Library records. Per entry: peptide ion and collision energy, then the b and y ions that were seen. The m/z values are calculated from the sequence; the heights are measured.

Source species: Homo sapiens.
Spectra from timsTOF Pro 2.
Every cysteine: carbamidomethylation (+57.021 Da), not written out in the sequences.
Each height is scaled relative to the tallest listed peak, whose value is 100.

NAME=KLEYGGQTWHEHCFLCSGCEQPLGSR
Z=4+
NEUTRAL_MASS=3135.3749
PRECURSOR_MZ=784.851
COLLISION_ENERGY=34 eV
|| m/z || Intensität [%] || Zuordnung ||
|| 242.186 || 52 || b2 ||
|| 319.172 || 53 || y3 ||
|| 432.257 || 57 || y4 ||
|| 529.309 || 100 || y5 ||
|| 534.292 || 5 || b4 ||
|| 625.766 || 74 || y11^2 ||
|| 648.335 || 74 || b6 ||
|| 657.368 || 64 || y6 ||
|| 733.844 || 48 || b12^2 ||
|| 786.410 || 35 || y7 ||
|| 877.441 || 34 || b8 ||
|| 887.394 || 41 || b14^2 ||
|| 943.936 || 78 || b15^2 ||
|| 946.441 || 46 || y8 ||
|| 1003.463 || 65 || y9 ||
|| 1023.951 || 38 || b16^2 ||
|| 1037.438 || 42 || y17^2 ||
|| 1067.467 || 65 || b17^2 ||
|| 1090.495 || 40 || y10 ||
|| 1095.978 || 48 || b18^2 ||
|| 1250.525 || 57 || y11 ||
END

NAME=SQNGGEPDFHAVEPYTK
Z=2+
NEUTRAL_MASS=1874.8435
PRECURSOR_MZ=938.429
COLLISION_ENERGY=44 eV
|| m/z || Intensität [%] || Zuordnung ||
|| 330.141 || 100 || b3 ||
|| 508.277 || 97 || y4 ||
|| 573.226 || 73 || b6 ||
|| 944.484 || 55 || y8 ||
|| 1091.552 || 39 || y9 ||
|| 1140.470 || 88 || b11 ||
|| 1303.632 || 68 || y11 ||
|| 1368.582 || 73 || b13 ||
END

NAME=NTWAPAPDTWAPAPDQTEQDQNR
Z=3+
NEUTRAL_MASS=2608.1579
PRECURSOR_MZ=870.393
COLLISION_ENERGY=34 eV
|| m/z || Intensität [%] || Zuordnung ||
|| 402.177 || 30 || b3 ||
|| 417.220 || 50 || y3 ||
|| 473.214 || 43 || b4 ||
|| 532.247 || 37 || y4 ||
|| 570.267 || 53 || b5 ||
|| 615.771 || 58 || y10^2 ||
|| 641.304 || 26 || b6 ||
|| 651.289 || 54 || y11^2 ||
|| 660.306 || 30 || y5 ||
|| 699.816 || 100 || y12^2 ||
|| 789.349 || 22 || y6 ||
|| 890.396 || 16 || y7 ||
|| 984.938 || 38 || y17^2 ||
|| 1068.983 || 42 || y19^2 ||
|| 1140.511 || 41 || b10 ||
|| 1211.548 || 24 || b11 ||
|| 1230.535 || 10 || y10 ||
|| 1398.624 || 33 || y12 ||
END

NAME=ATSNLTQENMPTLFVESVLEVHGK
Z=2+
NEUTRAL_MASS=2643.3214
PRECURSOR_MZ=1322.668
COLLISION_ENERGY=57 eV
|| m/z || Intensität [%] || Zuordnung ||
|| 341.193 || 59 || y3 ||
|| 487.251 || 54 || b5 ||
|| 569.304 || 56 || y5 ||
|| 588.299 || 94 || b6 ||
|| 682.388 || 6 || y6 ||
|| 716.357 || 76 || b7 ||
|| 845.400 || 100 || b8 ||
|| 868.489 || 42 || y8 ||
|| 959.443 || 24 || b9 ||
|| 1090.483 || 60 || b10 ||
|| 1554.853 || 49 || y14 ||
END

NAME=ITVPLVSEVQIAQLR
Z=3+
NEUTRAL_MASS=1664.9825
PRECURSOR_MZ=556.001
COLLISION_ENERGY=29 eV
|| m/z || Intensität [%] || Zuordnung ||
|| 411.260 || 34 || b4 ||
|| 416.262 || 57 || y3 ||
|| 487.299 || 34 || y4 ||
|| 600.383 || 41 || y5 ||
|| 623.413 || 99 || b6 ||
|| 726.433 || 47 || y13^2 ||
|| 728.441 || 100 || y6 ||
|| 827.510 || 51 || y7 ||
|| 839.487 || 67 || b8 ||
|| 956.552 || 64 || y8 ||
|| 1043.584 || 69 || y9 ||
|| 1066.614 || 31 || b10 ||
|| 1142.653 || 44 || y10 ||
END

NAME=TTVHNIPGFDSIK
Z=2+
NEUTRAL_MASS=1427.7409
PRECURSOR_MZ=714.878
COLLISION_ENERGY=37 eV
|| m/z || Intensität [%] || Zuordnung ||
|| 347.229 || 100 || y3 ||
|| 553.273 || 65 || b5 ||
|| 666.346 || 56 || y6 ||
|| 666.357 || 80 || b6 ||
|| 763.398 || 78 || y7 ||
|| 763.410 || 37 || b7 ||
|| 820.431 || 59 || b8 ||
|| 876.483 || 70 || y8 ||
|| 990.525 || 24 || y9 ||
|| 1082.526 || 66 || b10 ||
END

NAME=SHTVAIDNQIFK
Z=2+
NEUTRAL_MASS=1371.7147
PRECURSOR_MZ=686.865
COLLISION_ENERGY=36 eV
|| m/z || Intensität [%] || Zuordnung ||
|| 326.146 || 63 || b3 ||
|| 407.265 || 49 || y3 ||
|| 425.214 || 59 || b4 ||
|| 496.251 || 60 || b5 ||
|| 609.336 || 53 || b6 ||
|| 724.362 || 56 || b7 ||
|| 764.394 || 62 || y6 ||
|| 877.478 || 70 || y7 ||
|| 948.515 || 52 || y8 ||
|| 966.464 || 100 || b9 ||
|| 1047.583 || 43 || y9 ||
|| 1079.548 || 24 || b10 ||
|| 1148.631 || 43 || y10 ||
END